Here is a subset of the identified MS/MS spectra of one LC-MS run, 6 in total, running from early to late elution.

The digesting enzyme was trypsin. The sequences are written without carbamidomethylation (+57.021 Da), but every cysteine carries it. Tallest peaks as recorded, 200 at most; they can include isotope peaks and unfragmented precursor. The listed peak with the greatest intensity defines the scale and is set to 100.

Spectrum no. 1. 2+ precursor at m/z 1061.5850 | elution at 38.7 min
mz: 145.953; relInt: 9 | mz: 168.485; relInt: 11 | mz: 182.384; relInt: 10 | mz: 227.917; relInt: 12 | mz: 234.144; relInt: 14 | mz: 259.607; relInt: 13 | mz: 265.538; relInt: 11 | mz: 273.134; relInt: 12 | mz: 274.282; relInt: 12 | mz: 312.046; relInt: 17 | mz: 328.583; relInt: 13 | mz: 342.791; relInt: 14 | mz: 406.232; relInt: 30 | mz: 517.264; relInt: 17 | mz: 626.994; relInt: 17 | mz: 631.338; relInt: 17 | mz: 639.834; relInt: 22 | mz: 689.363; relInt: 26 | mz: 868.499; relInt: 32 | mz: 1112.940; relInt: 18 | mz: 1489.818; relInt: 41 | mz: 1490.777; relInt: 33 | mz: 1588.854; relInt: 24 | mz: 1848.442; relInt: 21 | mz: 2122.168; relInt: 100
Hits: {"VTADSGIHARPATVLVQTASK": 0.90}
Bond coverage: 4 of 20
Measured neutral mass: 2121.155 Da
Annotation: 234.144 (y2), 406.232 (y4), 517.264 (y5-NH3), 868.499 (y17²⁺), 1489.818 (b15), 2122.168 (prec)

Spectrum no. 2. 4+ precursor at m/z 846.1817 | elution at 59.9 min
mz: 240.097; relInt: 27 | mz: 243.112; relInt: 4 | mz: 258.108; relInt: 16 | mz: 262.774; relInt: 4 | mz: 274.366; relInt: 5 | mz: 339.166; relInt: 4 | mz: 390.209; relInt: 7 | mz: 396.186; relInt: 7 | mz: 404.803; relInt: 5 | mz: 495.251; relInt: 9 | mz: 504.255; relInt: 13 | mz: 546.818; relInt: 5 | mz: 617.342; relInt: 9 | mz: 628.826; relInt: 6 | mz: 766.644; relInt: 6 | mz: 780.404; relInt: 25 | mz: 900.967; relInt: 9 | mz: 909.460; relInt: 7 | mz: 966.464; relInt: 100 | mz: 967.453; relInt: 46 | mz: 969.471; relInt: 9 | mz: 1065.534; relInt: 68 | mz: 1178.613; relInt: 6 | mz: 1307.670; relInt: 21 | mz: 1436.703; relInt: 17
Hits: {"EQVGVIHGIAHCIAFANKEELVGEYLNTNR": 0.90}
Bond coverage: 11 of 29
Measured neutral mass: 3380.698 Da
Annotation: 240.097 (b2-H2O), 258.108 (b2), 339.166 (b3-H2O), 390.209 (y3), 396.186 (b4-H2O), 495.251 (b5-H2O), 504.255 (y4), 617.342 (y5), 780.404 (y6), 909.460 (y7), 966.464 (y8), 1065.534 (y9), 1178.613 (y10), 1307.670 (y11), 1436.703 (y12)

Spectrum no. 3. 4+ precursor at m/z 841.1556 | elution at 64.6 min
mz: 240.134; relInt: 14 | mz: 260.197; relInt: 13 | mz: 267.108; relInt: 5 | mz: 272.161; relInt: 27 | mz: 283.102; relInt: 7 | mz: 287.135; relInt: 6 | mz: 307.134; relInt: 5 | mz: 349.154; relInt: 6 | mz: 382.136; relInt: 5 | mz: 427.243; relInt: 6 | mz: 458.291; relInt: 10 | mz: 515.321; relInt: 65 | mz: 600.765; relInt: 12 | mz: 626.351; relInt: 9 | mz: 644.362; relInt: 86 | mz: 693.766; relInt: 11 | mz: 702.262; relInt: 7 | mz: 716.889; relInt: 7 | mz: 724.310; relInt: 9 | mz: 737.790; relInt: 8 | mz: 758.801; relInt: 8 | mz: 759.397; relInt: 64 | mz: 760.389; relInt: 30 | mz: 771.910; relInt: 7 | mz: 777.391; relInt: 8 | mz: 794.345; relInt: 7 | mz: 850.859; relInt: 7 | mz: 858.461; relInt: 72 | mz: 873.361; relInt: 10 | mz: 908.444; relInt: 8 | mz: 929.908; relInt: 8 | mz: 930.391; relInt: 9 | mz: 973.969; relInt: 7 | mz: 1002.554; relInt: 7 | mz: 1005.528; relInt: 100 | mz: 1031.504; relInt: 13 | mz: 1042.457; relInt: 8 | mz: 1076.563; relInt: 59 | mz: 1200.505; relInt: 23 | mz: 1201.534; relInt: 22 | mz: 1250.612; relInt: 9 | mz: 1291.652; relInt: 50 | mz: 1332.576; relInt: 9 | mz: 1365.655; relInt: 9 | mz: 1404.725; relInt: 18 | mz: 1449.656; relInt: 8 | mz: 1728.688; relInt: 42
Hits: {"SAIANAEHNYEMDANNLVISQAFVDEGPTLK": 0.90}
Bond coverage: 14 of 30
Measured neutral mass: 3360.593 Da
Annotation: 260.197 (y2), 267.108 (internal EH), 272.161 (b3), 287.135 (internal SQA), 458.291 (y4), 515.321 (y5), 600.765 (b11²⁺), 626.351 (y6-H2O), 644.362 (y6), 759.397 (y7), 858.461 (y8), 873.361 (b16²⁺), 929.908 (b17²⁺), 1005.528 (y9), 1076.563 (y10), 1291.652 (y12), 1404.725 (y13), 1728.688 (b16-NH3)

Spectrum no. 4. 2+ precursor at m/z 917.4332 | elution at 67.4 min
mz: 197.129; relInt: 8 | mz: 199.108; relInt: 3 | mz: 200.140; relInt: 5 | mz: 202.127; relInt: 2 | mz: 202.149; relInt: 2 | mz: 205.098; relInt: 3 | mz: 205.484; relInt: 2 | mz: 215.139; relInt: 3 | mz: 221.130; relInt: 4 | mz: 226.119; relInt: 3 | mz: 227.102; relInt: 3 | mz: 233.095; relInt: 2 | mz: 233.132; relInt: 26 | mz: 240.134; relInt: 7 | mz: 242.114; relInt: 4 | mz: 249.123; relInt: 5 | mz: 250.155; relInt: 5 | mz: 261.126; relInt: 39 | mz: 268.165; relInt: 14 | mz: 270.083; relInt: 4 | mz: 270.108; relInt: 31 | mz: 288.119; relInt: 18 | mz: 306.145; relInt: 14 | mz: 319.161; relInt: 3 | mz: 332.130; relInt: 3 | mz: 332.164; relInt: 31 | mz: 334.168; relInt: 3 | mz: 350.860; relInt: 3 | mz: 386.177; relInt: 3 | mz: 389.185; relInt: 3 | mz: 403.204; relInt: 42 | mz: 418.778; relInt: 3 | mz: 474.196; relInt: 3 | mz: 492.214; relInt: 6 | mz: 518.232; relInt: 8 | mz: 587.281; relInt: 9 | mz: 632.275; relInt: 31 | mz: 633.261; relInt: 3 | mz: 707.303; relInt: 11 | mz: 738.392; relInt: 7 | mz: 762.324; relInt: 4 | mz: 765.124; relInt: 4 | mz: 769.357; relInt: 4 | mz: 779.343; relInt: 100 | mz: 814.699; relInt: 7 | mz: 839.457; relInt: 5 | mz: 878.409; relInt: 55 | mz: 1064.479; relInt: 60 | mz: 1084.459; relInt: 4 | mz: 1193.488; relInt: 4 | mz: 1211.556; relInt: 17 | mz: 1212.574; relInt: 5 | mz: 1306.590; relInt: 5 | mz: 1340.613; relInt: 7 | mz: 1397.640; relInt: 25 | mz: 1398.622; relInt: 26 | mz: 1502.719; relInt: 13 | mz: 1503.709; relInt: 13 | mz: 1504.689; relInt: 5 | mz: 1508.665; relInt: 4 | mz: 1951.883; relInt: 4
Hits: {"M[+15.9949]IAPVLEELDQEMGDK": 0.90}
Bond coverage: 6 of 15
Measured neutral mass: 1832.852 Da
Annotation: 197.129 (b2-CH4SO), 233.132 (a2), 261.126 (b2), 268.165 (b3-CH4SO), 319.161 (y3), 332.164 (b3), 707.303 (y6), 1193.488 (y10), 1306.590 (y11), 1502.719 (y13)
Looks chimeric with: DATFGIYENTDKGEFWVFNDNGGR (3+, m/z 918.08): 288.119 (b3), 403.204 (y4), 518.232 (y5), 632.275 (y6), 779.343 (y7), 878.409 (y8), 1211.556 (y10)

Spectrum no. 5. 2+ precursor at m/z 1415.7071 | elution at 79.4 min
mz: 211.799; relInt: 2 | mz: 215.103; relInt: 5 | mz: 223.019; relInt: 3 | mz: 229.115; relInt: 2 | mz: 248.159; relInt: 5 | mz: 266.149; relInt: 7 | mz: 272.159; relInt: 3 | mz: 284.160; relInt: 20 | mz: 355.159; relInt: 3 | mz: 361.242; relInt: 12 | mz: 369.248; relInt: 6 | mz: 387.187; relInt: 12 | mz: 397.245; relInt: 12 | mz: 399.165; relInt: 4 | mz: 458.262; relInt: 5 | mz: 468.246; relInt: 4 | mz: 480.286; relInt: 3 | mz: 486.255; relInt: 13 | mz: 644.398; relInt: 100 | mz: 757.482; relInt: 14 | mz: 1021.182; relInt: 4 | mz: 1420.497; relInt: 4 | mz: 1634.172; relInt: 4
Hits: {"SALDVVDDSYANGIYDEFVIPSVITK": 0.90}
Bond coverage: 7 of 25
Measured neutral mass: 2829.400 Da
Annotation: 215.103 (internal DV), 248.159 (y2), 266.149 (internal PSV-H2O), 272.159 (b3), 284.160 (internal PSV), 361.242 (y3), 387.187 (b4), 397.245 (internal VIPS), 458.262 (a5), 468.246 (b5-H2O), 486.255 (b5), 644.398 (y6), 757.482 (y7)

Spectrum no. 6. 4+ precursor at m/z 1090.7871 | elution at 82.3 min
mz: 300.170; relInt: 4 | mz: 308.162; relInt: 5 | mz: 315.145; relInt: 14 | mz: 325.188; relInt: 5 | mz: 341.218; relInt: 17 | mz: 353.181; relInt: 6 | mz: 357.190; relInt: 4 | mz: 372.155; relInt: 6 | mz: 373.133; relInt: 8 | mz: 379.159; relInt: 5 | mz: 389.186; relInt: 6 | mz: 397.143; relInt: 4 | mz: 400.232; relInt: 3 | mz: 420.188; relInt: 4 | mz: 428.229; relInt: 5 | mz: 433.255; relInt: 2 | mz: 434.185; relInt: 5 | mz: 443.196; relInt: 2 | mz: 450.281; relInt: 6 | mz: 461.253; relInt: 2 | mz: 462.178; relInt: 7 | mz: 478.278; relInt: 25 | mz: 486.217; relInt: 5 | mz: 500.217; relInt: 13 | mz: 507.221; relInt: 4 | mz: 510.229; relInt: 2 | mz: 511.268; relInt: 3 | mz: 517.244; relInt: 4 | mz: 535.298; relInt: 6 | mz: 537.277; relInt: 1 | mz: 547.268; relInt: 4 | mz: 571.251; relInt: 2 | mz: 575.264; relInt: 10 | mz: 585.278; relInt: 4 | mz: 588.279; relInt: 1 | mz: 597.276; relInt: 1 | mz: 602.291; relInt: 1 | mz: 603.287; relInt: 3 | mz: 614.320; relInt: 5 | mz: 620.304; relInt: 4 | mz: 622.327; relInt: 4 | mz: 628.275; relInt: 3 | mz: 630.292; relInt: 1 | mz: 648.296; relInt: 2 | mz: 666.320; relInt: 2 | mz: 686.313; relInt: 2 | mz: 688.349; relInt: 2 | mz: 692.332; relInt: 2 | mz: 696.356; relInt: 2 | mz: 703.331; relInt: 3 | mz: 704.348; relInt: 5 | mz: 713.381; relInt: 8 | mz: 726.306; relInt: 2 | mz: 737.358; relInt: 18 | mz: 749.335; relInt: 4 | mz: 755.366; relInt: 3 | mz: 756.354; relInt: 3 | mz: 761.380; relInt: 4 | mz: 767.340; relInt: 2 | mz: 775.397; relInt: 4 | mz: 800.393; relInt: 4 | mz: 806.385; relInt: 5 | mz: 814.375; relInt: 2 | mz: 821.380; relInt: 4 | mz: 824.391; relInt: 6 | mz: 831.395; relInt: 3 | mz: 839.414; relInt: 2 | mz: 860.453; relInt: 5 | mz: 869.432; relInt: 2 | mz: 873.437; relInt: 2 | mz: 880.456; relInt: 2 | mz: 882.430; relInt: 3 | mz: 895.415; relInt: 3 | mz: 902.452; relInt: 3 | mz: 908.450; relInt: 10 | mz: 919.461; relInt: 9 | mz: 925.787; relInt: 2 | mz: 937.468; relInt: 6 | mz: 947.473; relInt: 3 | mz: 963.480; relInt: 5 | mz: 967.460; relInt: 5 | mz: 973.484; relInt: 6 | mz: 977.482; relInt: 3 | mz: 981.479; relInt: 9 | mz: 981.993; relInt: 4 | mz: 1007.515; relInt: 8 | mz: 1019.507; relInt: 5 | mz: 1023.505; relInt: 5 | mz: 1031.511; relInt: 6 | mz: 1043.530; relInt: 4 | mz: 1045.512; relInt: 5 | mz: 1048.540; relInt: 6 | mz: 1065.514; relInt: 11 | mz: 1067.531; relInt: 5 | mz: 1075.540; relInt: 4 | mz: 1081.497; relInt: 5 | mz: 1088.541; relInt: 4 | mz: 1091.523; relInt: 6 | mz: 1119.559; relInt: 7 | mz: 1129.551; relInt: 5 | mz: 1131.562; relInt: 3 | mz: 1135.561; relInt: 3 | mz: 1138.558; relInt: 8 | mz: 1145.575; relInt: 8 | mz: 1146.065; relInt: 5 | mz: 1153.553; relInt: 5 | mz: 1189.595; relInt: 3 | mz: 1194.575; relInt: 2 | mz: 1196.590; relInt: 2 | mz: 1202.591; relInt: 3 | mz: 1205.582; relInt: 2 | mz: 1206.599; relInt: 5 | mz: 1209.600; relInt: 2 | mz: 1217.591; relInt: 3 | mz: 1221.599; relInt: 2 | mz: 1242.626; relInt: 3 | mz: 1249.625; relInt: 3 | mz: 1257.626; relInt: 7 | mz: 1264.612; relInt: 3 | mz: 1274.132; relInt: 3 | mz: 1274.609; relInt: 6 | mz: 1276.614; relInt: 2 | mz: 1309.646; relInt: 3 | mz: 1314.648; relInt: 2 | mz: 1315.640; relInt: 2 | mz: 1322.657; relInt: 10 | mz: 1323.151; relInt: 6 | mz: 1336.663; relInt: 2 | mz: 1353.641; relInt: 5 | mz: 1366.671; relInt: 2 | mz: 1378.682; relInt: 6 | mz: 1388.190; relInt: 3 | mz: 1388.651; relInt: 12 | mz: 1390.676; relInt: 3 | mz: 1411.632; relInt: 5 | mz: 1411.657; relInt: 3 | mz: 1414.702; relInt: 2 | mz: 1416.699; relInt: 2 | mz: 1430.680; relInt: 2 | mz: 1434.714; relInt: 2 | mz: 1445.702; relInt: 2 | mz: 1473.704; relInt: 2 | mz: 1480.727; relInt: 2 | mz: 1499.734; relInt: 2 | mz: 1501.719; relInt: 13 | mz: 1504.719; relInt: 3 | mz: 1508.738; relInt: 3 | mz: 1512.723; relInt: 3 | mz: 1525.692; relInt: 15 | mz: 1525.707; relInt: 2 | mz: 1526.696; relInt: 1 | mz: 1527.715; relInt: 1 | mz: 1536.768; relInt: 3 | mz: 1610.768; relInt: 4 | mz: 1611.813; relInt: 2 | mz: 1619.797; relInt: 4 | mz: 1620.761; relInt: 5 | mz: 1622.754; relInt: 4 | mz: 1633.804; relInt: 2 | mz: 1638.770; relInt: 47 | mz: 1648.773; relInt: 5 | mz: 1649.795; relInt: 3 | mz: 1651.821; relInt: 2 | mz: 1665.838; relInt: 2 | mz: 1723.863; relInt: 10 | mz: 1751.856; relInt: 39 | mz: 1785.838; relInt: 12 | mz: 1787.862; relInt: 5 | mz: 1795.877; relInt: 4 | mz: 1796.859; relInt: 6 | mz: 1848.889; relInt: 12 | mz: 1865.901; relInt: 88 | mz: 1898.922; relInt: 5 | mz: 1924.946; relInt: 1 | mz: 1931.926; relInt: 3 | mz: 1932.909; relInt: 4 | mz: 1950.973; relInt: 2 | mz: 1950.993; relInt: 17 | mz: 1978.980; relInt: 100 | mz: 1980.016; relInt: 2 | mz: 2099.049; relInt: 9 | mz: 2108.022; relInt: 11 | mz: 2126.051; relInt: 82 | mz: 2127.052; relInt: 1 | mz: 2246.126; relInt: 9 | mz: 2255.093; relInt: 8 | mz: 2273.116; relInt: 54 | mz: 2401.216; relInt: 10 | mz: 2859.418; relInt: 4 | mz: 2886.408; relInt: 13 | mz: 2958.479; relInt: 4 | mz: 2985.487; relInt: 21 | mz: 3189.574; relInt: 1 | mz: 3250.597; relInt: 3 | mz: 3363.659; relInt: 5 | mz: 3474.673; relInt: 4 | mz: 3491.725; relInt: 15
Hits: {"NIIHGSDSLESAEREINIFFKNEELVSYQQLM[+15.9949]AGWIY": 0.98}
Bond coverage: 23 of 36
Measured neutral mass: 4359.119 Da
Annotation: 300.170 (internal WI), 315.145 (internal AGW), 341.218 (b3), 357.190 (internal AER), 373.133 (internal NEE), 379.159 (internal SYQ), 389.186 (internal QLM[+15.9949]), 420.188 (internal YQQ), 428.229 (internal AGWI), 450.281 (a4), 461.253 (b4-NH3), 462.178 (internal M[+15.9949]AGW), 478.278 (b4), 486.217 (internal NEEL), 507.221 (internal SYQQ), 517.244 (internal QQLM[+15.9949]), 535.298 (b5), 622.327 (b6), 737.358 (b7), 755.366 (b14²⁺), 806.385 (b8-H2O), 824.391 (b8), 869.432 (y7), 919.461 (b9-H2O), 937.468 (b9), 981.479 (b18-NH3²⁺), 1153.553 (b11), 1249.625 (b22-NH3²⁺), 1322.657 (b23²⁺), 1323.151 (b23²⁺+i), 1353.641 (b13), 1434.714 (b25-H2O²⁺), 1536.768 (b27²⁺), 1610.768 (a15), 1620.761 (b15-H2O), 1638.770 (b15), 1723.863 (a16), 1751.856 (b16), 1848.889 (b17-NH3), 1865.901 (b17), 1931.926 (b34-NH3²⁺), 1950.993 (a18), 1978.980 (b18), 2108.022 (b19-H2O), 2126.051 (b19), 2127.052 (b19+i), 2255.093 (b20-H2O), 2273.116 (b20), 2401.216 (b21), 2886.408 (b25), 2985.487 (b26), 3189.574 (y26-H2O), 3363.659 (b29), 3474.673 (b30-NH3), 3491.725 (b30)